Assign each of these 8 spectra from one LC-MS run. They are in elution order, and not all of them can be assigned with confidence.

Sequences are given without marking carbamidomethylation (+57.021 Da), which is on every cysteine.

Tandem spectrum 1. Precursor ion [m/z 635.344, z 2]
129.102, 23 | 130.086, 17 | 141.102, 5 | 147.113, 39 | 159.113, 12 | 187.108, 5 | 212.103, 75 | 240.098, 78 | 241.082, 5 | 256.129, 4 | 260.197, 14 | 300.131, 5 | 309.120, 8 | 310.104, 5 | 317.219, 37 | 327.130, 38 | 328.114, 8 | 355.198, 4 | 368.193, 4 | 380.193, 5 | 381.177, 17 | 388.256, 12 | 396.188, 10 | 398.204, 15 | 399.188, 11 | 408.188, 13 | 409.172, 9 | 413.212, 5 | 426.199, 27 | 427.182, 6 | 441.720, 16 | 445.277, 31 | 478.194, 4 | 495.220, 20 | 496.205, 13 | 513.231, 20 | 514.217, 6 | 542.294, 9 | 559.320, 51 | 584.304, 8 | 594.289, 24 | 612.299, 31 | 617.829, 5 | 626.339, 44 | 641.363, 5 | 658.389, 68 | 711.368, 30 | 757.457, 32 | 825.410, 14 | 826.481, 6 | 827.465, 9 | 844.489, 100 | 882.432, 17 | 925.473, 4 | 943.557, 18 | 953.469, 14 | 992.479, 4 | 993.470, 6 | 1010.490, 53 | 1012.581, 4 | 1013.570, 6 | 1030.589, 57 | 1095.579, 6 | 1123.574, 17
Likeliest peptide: QE[Dehydrated]SVSVVNGAGLK (medium) / QES[Dehydrated]VSVVNGAGLK (very low)
The peaks do not settle the modification site.
Neutral mass: 1268.673 Da
Fragment assignments for the leading candidate:
129.102, 23 [y1-H2O] | 130.086, 17 [y1-NH3] | 141.102, 5 [unassigned] | 147.113, 39 [y1] | 159.113, 12 [SV-CO internal] | 187.108, 5 [SV internal] | 212.103, 75 [a2] | 240.098, 78 [b2] | 241.082, 5 [unassigned] | 256.129, 4 [unassigned] | 260.197, 14 [y2] | 300.131, 5 [NGAG internal] | 309.120, 8 [b3-H2O] | 310.104, 5 [b3-NH3] | 317.219, 37 [y3] | 327.130, 38 [b3] | 328.114, 8 [unassigned] | 355.198, 4 [unassigned] | 368.193, 4 [unassigned] | 380.193, 5 [unassigned] | 381.177, 17 [unassigned] | 388.256, 12 [y4] | 396.188, 10 [unassigned] | 398.204, 15 [a4] | 399.188, 11 [unassigned] | 408.188, 13 [b4-H2O] | 409.172, 9 [b4-NH3] | 413.212, 5 [unassigned] | 426.199, 27 [b4] | 427.182, 6 [unassigned] | 441.720, 16 [unassigned] | 445.277, 31 [y5] | 478.194, 4 [unassigned] | 495.220, 20 [b5-H2O] | 496.205, 13 [b5-NH3] | 513.231, 20 [b5] | 514.217, 6 [unassigned] | 542.294, 9 [y6-NH3] | 559.320, 51 [y6] | 584.304, 8 [a6] | 594.289, 24 [b6-H2O] | 612.299, 31 [b6] | 617.829, 5 [unassigned] | 626.339, 44 [parent-H2O++] | 641.363, 5 [y7-NH3] | 658.389, 68 [y7] | 711.368, 30 [b7] | 757.457, 32 [y8] | 825.410, 14 [b8] | 826.481, 6 [y9-H2O] | 827.465, 9 [y9-NH3] | 844.489, 100 [y9] | 882.432, 17 [b9] | 925.473, 4 [a10] | 943.557, 18 [y10] | 953.469, 14 [b10] | 992.479, 4 [b11-H2O] | 993.470, 6 [b11-NH3] | 1010.490, 53 [b11] | 1012.581, 4 [y11-H2O] | 1013.570, 6 [y11-NH3] | 1030.589, 57 [y11] | 1095.579, 6 [a12] | 1123.574, 17 [b12]

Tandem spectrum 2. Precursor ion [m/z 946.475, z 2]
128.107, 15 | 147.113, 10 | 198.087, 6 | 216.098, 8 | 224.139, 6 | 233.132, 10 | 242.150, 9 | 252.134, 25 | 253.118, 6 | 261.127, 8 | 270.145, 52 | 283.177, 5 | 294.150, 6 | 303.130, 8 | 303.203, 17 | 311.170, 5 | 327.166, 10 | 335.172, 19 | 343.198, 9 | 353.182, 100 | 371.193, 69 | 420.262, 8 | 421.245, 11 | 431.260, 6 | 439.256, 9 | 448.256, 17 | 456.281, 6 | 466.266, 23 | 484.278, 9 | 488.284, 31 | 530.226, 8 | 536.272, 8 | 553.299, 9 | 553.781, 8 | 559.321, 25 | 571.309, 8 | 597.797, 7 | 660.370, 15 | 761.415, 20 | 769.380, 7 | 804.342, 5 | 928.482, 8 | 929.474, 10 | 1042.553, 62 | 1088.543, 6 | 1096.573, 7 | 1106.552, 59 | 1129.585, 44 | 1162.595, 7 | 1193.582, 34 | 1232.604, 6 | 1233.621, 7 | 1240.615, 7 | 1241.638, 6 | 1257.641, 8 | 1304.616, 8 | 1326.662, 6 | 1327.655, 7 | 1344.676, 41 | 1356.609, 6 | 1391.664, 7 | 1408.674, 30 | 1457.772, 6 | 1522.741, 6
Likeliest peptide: [Acetyl]-INTISQSPTM[Oxidation]TTAGQGVK (medium)
Neutral mass: 1890.935 Da
Fragment assignments:
128.107, 15 [a1] | 147.113, 10 [y1] | 198.087, 6 [NT-H2O internal] | 216.098, 8 [NT internal] | 224.139, 6 [unassigned] | 233.132, 10 [unassigned] | 242.150, 9 [a2] | 252.134, 25 [b2-H2O] | 253.118, 6 [b2-NH3] | 261.127, 8 [unassigned] | 270.145, 52 [b2] | 283.177, 5 [unassigned] | 294.150, 6 [unassigned] | 303.130, 8 [SQS internal] | 303.203, 17 [y3] | 311.170, 5 [unassigned] | 327.166, 10 [unassigned] | 335.172, 19 [unassigned] | 343.198, 9 [a3] | 353.182, 100 [b3-H2O] | 371.193, 69 [b3] | 420.262, 8 [unassigned] | 421.245, 11 [unassigned] | 431.260, 6 [y4] | 439.256, 9 [unassigned] | 448.256, 17 [unassigned] | 456.281, 6 [a4] | 466.266, 23 [b4-H2O] | 484.278, 9 [b4] | 488.284, 31 [y5] | 530.226, 8 [unassigned] | 536.272, 8 [unassigned] | 553.299, 9 [b5-H2O] | 553.781, 8 [y11++] | 559.321, 25 [y6] | 571.309, 8 [b5] | 597.797, 7 [unassigned] | 660.370, 15 [y7] | 761.415, 20 [y8] | 769.380, 7 [b7-NH3] | 804.342, 5 [unassigned] | 928.482, 8 [unassigned] | 929.474, 10 [unassigned] | 1042.553, 62 [y11-CH4SO] | 1088.543, 6 [y11-H2O] | 1096.573, 7 [unassigned] | 1106.552, 59 [y11] | 1129.585, 44 [y12-CH4SO] | 1162.595, 7 [unassigned] | 1193.582, 34 [y12] | 1232.604, 6 [unassigned] | 1233.621, 7 [unassigned] | 1240.615, 7 [unassigned] | 1241.638, 6 [unassigned] | 1257.641, 8 [y13-CH4SO] | 1304.616, 8 [y13-NH3] | 1326.662, 6 [unassigned] | 1327.655, 7 [unassigned] | 1344.676, 41 [y14-CH4SO] | 1356.609, 6 [unassigned] | 1391.664, 7 [unassigned] | 1408.674, 30 [y14] | 1457.772, 6 [unassigned] | 1522.741, 6 [unassigned]

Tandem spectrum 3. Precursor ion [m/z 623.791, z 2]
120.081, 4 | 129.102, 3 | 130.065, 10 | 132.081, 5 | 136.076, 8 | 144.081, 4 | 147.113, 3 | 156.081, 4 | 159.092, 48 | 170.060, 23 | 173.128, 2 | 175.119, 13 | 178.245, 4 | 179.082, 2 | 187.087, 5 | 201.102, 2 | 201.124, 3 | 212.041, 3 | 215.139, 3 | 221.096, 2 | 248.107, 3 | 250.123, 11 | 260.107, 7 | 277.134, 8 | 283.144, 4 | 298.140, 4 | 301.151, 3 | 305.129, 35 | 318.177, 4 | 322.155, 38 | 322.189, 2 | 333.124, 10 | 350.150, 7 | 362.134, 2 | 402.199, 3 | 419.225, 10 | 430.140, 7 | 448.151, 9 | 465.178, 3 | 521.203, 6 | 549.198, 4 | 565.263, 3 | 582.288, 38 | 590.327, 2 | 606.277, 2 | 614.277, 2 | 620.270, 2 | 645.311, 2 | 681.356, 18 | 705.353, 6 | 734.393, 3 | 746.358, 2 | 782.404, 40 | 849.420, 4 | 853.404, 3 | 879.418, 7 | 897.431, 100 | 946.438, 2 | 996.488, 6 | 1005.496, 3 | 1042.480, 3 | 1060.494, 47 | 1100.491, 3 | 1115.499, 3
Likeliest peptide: WYDTVYTE[Methyl]R (fairly high)
Formula: C58H79N13O18 | Share of listed intensity explained: 63% | Neutral mass: 1245.567 Da | Residues whose order the peaks leave open: none
Fragment assignments:
120.081, 4 [unassigned] | 129.102, 3 [unassigned] | 130.065, 10 [unassigned] | 132.081, 5 [unassigned] | 136.076, 8 [imm(Y)] | 144.081, 4 [unassigned] | 147.113, 3 [unassigned] | 156.081, 4 [unassigned] | 159.092, 48 [imm(W)] | 170.060, 23 [unassigned] | 173.128, 2 [TV-CO internal] | 175.119, 13 [y1] | 178.245, 4 [unassigned] | 179.082, 2 [unassigned] | 187.087, 5 [unassigned] | 201.102, 2 [unassigned] | 201.124, 3 [TV internal] | 212.041, 3 [unassigned] | 215.139, 3 [unassigned] | 221.096, 2 [unassigned] | 248.107, 3 [unassigned] | 250.123, 11 [unassigned] | 260.107, 7 [unassigned] | 277.134, 8 [unassigned] | 283.144, 4 [unassigned] | 298.140, 4 [unassigned] | 301.151, 3 [y2-NH3] | 305.129, 35 [unassigned] | 318.177, 4 [y2] | 322.155, 38 [a2] | 322.189, 2 [unassigned] | 333.124, 10 [unassigned] | 350.150, 7 [b2] | 362.134, 2 [unassigned] | 402.199, 3 [y3-NH3] | 419.225, 10 [y3] | 430.140, 7 [unassigned] | 448.151, 9 [unassigned] | 465.178, 3 [b3] | 521.203, 6 [unassigned] | 549.198, 4 [unassigned] | 565.263, 3 [y4-NH3] | 582.288, 38 [y4] | 590.327, 2 [unassigned] | 606.277, 2 [unassigned] | 614.277, 2 [unassigned] | 620.270, 2 [unassigned] | 645.311, 2 [unassigned] | 681.356, 18 [y5] | 705.353, 6 [unassigned] | 734.393, 3 [unassigned] | 746.358, 2 [unassigned] | 782.404, 40 [y6] | 849.420, 4 [unassigned] | 853.404, 3 [unassigned] | 879.418, 7 [y7-H2O] | 897.431, 100 [y7] | 946.438, 2 [unassigned] | 996.488, 6 [unassigned] | 1005.496, 3 [unassigned] | 1042.480, 3 [y8-H2O] | 1060.494, 47 [y8] | 1100.491, 3 [unassigned] | 1115.499, 3 [unassigned]

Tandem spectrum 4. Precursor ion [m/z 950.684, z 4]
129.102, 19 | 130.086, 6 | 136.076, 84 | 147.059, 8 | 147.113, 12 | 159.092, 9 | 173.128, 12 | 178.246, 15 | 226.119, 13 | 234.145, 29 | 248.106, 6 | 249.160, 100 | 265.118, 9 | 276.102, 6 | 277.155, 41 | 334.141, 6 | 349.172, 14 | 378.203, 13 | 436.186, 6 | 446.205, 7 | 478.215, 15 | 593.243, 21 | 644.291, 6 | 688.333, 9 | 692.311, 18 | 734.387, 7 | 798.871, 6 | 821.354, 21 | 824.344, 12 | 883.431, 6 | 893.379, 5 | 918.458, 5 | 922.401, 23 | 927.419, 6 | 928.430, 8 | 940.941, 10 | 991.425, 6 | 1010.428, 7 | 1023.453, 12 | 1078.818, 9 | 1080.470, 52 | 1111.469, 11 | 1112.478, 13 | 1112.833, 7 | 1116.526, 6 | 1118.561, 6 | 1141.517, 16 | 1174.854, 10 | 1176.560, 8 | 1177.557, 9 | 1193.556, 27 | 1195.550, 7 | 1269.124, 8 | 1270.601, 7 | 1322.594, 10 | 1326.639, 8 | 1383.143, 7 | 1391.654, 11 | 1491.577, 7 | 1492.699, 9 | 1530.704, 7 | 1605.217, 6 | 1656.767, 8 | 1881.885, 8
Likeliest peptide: no confident match
Neutral mass: 3798.707 Da

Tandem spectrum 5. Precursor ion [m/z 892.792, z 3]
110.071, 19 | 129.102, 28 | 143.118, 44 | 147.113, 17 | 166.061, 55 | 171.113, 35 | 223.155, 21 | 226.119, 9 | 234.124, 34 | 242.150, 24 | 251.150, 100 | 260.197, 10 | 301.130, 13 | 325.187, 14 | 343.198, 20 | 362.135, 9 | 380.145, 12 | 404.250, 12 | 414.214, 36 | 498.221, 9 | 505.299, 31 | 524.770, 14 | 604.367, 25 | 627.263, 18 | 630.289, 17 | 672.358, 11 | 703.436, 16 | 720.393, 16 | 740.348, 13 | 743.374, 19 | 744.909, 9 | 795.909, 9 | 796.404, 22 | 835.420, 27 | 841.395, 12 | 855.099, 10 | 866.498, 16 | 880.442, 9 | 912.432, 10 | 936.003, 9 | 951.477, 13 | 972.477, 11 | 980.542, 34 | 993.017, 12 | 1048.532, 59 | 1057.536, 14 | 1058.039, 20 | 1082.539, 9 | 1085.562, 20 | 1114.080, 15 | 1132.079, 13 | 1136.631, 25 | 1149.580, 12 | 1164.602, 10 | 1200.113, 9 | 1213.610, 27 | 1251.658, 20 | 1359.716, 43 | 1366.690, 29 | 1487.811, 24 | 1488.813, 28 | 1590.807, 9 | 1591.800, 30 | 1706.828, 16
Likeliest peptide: IHYSEIKVDPQN[Deamidated]DGVNYVVTSGLK (fairly high)
Formula: C119H186N30O40 | Share of listed intensity explained: 57% | Neutral mass: 2675.354 Da | Residues whose order the peaks leave open: S4-E5, K7-V8, P10-Q11, G14-V15, S21-G22
Fragment assignments:
110.071, 19 [imm(H)] | 129.102, 28 [y1-H2O] | 143.118, 44 [GL-CO internal] | 147.113, 17 [y1] | 166.061, 55 [unassigned] | 171.113, 35 [GL internal] | 223.155, 21 [a2] | 226.119, 9 [PQ internal] | 234.124, 34 [unassigned] | 242.150, 24 [unassigned] | 251.150, 100 [b2] | 260.197, 10 [y2] | 301.130, 13 [HY internal] | 325.187, 14 [unassigned] | 343.198, 20 [KVD internal] | 362.135, 9 [YSE-H2O internal] | 380.145, 12 [YSE internal] | 404.250, 12 [y4] | 414.214, 36 [b3] | 498.221, 9 [unassigned] | 505.299, 31 [y5] | 524.770, 14 [unassigned] | 604.367, 25 [y6] | 627.263, 18 [unassigned] | 630.289, 17 [b5] | 672.358, 11 [unassigned] | 703.436, 16 [y7] | 720.393, 16 [unassigned] | 740.348, 13 [unassigned] | 743.374, 19 [b6] | 744.909, 9 [unassigned] | 795.909, 9 [unassigned] | 796.404, 22 [y15++] | 835.420, 27 [unassigned] | 841.395, 12 [unassigned] | 855.099, 10 [y23+++] | 866.498, 16 [y8] | 880.442, 9 [unassigned] | 912.432, 10 [unassigned] | 936.003, 9 [unassigned] | 951.477, 13 [unassigned] | 972.477, 11 [unassigned] | 980.542, 34 [y9] | 993.017, 12 [unassigned] | 1048.532, 59 [unassigned] | 1057.536, 14 [unassigned] | 1058.039, 20 [unassigned] | 1082.539, 9 [unassigned] | 1085.562, 20 [b9] | 1114.080, 15 [unassigned] | 1132.079, 13 [y21++] | 1136.631, 25 [y11] | 1149.580, 12 [unassigned] | 1164.602, 10 [b10-H2O] | 1200.113, 9 [unassigned] | 1213.610, 27 [y22++] | 1251.658, 20 [y12] | 1359.716, 43 [unassigned] | 1366.690, 29 [y13] | 1487.811, 24 [unassigned] | 1488.813, 28 [unassigned] | 1590.807, 9 [unassigned] | 1591.800, 30 [y15] | 1706.828, 16 [y16]

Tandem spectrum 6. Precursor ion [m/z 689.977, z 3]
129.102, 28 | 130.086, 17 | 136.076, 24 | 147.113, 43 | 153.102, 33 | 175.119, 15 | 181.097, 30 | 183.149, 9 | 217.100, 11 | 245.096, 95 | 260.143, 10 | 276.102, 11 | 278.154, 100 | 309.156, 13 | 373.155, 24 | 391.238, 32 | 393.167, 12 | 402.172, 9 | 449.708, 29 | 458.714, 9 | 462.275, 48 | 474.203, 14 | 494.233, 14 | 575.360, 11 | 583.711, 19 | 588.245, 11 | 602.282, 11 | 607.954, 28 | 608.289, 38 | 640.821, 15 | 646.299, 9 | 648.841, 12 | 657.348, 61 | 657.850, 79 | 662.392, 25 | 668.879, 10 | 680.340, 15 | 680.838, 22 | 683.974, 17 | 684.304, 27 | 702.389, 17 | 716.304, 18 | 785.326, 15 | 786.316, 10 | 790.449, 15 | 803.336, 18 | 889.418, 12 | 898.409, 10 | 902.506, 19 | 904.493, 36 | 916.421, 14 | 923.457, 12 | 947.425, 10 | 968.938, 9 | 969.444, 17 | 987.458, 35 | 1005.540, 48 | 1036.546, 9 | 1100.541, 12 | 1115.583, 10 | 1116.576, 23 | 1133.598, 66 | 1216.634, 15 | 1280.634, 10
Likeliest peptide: MDYQTLFNDSINQTLAR with a calcium ion in place of two protons (+37.947 Da) (unlocalised) (low)
Neutral mass: 2066.909 Da
Fragment assignments:
129.102, 28 [unassigned] | 130.086, 17 [unassigned] | 136.076, 24 [imm(Y)] | 147.113, 43 [unassigned] | 153.102, 33 [unassigned] | 175.119, 15 [y1] | 181.097, 30 [unassigned] | 183.149, 9 [unassigned] | 217.100, 11 [unassigned] | 245.096, 95 [unassigned] | 260.143, 10 [unassigned] | 276.102, 11 [unassigned] | 278.154, 100 [unassigned] | 309.156, 13 [unassigned] | 373.155, 24 [unassigned] | 391.238, 32 [unassigned] | 393.167, 12 [unassigned] | 402.172, 9 [unassigned] | 449.708, 29 [unassigned] | 458.714, 9 [unassigned] | 462.275, 48 [unassigned] | 474.203, 14 [unassigned] | 494.233, 14 [unassigned] | 575.360, 11 [unassigned] | 583.711, 19 [unassigned] | 588.245, 11 [unassigned] | 602.282, 11 [unassigned] | 607.954, 28 [y15+++] | 608.289, 38 [y15+++ isotope] | 640.821, 15 [unassigned] | 646.299, 9 [y16+++] | 648.841, 12 [unassigned] | 657.348, 61 [unassigned] | 657.850, 79 [unassigned] | 662.392, 25 [unassigned] | 668.879, 10 [unassigned] | 680.340, 15 [unassigned] | 680.838, 22 [unassigned] | 683.974, 17 [parent-H2O+++] | 684.304, 27 [parent-NH3+++] | 702.389, 17 [y6] | 716.304, 18 [unassigned] | 785.326, 15 [unassigned] | 786.316, 10 [unassigned] | 790.449, 15 [unassigned] | 803.336, 18 [unassigned] | 889.418, 12 [unassigned] | 898.409, 10 [unassigned] | 902.506, 19 [y8] | 904.493, 36 [unassigned] | 916.421, 14 [unassigned] | 923.457, 12 [unassigned] | 947.425, 10 [unassigned] | 968.938, 9 [y16++] | 969.444, 17 [y16++ isotope] | 987.458, 35 [unassigned] | 1005.540, 48 [unassigned] | 1036.546, 9 [unassigned] | 1100.541, 12 [unassigned] | 1115.583, 10 [unassigned] | 1116.576, 23 [unassigned] | 1133.598, 66 [unassigned] | 1216.634, 15 [unassigned] | 1280.634, 10 [unassigned]

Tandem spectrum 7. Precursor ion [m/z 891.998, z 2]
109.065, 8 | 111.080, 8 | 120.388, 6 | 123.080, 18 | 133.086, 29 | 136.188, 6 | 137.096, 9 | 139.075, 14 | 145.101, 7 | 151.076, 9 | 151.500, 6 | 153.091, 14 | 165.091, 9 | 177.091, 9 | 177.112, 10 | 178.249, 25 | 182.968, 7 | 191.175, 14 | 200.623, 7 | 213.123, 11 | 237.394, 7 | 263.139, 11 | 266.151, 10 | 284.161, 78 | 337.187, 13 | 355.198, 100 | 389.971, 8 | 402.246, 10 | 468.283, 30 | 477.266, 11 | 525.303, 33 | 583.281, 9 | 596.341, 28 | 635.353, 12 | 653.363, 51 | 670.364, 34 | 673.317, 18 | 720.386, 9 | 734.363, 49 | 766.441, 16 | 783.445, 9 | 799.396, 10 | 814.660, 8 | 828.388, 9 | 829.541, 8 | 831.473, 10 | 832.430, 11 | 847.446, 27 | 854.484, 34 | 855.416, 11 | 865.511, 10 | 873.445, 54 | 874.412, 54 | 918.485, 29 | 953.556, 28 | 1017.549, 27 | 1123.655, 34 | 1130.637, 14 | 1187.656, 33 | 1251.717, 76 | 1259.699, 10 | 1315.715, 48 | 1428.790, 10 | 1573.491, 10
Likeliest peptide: [Acetyl]-LGAAIGAGLVAIGAGM[Oxidation]GIGR (fairly high)
Formula: C77H135N23O23S | Share of listed intensity explained: 64% | Neutral mass: 1781.981 Da | Residues whose order the peaks leave open: L1-G2, G13-M16, G17-R20
Fragment assignments:
109.065, 8 [unassigned] | 111.080, 8 [unassigned] | 120.388, 6 [unassigned] | 123.080, 18 [unassigned] | 133.086, 29 [unassigned] | 136.188, 6 [unassigned] | 137.096, 9 [unassigned] | 139.075, 14 [unassigned] | 145.101, 7 [unassigned] | 151.076, 9 [unassigned] | 151.500, 6 [unassigned] | 153.091, 14 [unassigned] | 165.091, 9 [unassigned] | 177.091, 9 [unassigned] | 177.112, 10 [unassigned] | 178.249, 25 [unassigned] | 182.968, 7 [unassigned] | 191.175, 14 [unassigned] | 200.623, 7 [unassigned] | 213.123, 11 [b2] | 237.394, 7 [unassigned] | 263.139, 11 [unassigned] | 266.151, 10 [b3-H2O] | 284.161, 78 [b3] | 337.187, 13 [b4-H2O] | 355.198, 100 [b4] | 389.971, 8 [unassigned] | 402.246, 10 [y4] | 468.283, 30 [b5] | 477.266, 11 [unassigned] | 525.303, 33 [b6] | 583.281, 9 [unassigned] | 596.341, 28 [b7] | 635.353, 12 [b8-H2O] | 653.363, 51 [b8] | 670.364, 34 [y8-CH4SO] | 673.317, 18 [unassigned] | 720.386, 9 [unassigned] | 734.363, 49 [y8] | 766.441, 16 [b9] | 783.445, 9 [y9-CH4SO] | 799.396, 10 [unassigned] | 814.660, 8 [unassigned] | 828.388, 9 [unassigned] | 829.541, 8 [unassigned] | 831.473, 10 [unassigned] | 832.430, 11 [unassigned] | 847.446, 27 [y9] | 854.484, 34 [y10-CH4SO] | 855.416, 11 [unassigned] | 865.511, 10 [b10] | 873.445, 54 [unassigned] | 874.412, 54 [unassigned] | 918.485, 29 [y10] | 953.556, 28 [y11-CH4SO] | 1017.549, 27 [y11] | 1123.655, 34 [y13-CH4SO] | 1130.637, 14 [y12] | 1187.656, 33 [y13] | 1251.717, 76 [y15-CH4SO] | 1259.699, 10 [unassigned] | 1315.715, 48 [y15] | 1428.790, 10 [y16] | 1573.491, 10 [unassigned]

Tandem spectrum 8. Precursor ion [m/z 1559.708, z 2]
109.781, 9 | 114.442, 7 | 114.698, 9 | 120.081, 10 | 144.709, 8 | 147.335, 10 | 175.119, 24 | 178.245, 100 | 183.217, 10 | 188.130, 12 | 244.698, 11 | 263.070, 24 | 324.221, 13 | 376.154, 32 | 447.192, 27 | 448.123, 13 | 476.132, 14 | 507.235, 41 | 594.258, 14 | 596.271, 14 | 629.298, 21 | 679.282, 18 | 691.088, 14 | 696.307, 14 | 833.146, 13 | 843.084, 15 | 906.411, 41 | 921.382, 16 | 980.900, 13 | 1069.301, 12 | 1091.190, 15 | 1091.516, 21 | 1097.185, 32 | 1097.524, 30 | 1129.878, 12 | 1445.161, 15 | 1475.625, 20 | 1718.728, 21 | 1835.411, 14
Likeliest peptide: DM[Oxidation]LAFFSLPITFGWAGYYDNIGDMSNR as its M+1 isotope (fairly high)
Formula: C143H201N33O42S2 | Share of listed intensity explained: 36% | Neutral mass: 3117.401 Da (M+1 peak) | Residues whose order the peaks leave open: D1-M2, F6-F12, G13-W14, A15-D19, N20-I21, G22-D23, M24-N26
Fragment assignments:
109.781, 9 [unassigned] | 114.442, 7 [unassigned] | 114.698, 9 [unassigned] | 120.081, 10 [imm(F)] | 144.709, 8 [unassigned] | 147.335, 10 [unassigned] | 175.119, 24 [y1] | 178.245, 100 [unassigned] | 183.217, 10 [unassigned] | 188.130, 12 [unassigned] | 244.698, 11 [unassigned] | 263.070, 24 [b2] | 324.221, 13 [unassigned] | 376.154, 32 [b3] | 447.192, 27 [b4] | 448.123, 13 [unassigned] | 476.132, 14 [unassigned] | 507.235, 41 [y4] | 594.258, 14 [b5] | 596.271, 14 [unassigned] | 629.298, 21 [unassigned] | 679.282, 18 [y6] | 691.088, 14 [unassigned] | 696.307, 14 [unassigned] | 833.146, 13 [unassigned] | 843.084, 15 [unassigned] | 906.411, 41 [y8] | 921.382, 16 [unassigned] | 980.900, 13 [unassigned] | 1069.301, 12 [unassigned] | 1091.190, 15 [unassigned] | 1091.516, 21 [unassigned] | 1097.185, 32 [unassigned] | 1097.524, 30 [unassigned] | 1129.878, 12 [unassigned] | 1445.161, 15 [unassigned] | 1475.625, 20 [y13] | 1718.728, 21 [y15] | 1835.411, 14 [unassigned]

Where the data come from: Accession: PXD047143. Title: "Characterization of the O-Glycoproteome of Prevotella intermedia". Biological source: Prevotella intermedia ATCC 25611 = DSM 20706. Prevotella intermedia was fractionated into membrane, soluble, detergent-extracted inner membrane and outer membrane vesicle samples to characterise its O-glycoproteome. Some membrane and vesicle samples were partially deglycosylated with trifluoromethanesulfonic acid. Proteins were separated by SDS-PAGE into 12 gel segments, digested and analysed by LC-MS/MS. The digest was prepared with trypsin. Run on Orbitrap Fusion Lumos.